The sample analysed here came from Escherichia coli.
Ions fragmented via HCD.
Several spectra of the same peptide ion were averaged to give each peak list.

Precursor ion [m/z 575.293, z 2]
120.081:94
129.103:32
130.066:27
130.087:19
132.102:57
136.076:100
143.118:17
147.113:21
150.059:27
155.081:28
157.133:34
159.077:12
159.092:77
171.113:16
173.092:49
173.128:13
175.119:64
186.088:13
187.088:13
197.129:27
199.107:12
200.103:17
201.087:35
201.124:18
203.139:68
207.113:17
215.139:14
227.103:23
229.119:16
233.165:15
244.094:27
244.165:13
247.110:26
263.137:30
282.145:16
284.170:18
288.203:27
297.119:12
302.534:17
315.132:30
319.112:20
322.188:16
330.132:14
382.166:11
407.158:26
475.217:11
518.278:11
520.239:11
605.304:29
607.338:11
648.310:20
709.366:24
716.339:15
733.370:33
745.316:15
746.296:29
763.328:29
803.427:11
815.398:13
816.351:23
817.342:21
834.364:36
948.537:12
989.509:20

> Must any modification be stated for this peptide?
No.

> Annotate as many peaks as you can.
132.10 [y1 +L]; 203.14 [y2 +A]; 407.16 [b3 +QYD]; 520.24 [b4 +I]; 763.33 [b6 +NE]; 834.36 [b7 +A]; 745.32 [b6-H2O]; 746.30 [b6-NH3]; 816.35 [b7-H2O]; 817.34 [b7-NH3]; 297.12 [internal NEA-H2O]; 315.13 [internal NEA]; 136.08 [imm Y]

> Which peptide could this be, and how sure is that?
QYDINEAIAL
Assignment confidence: 0.99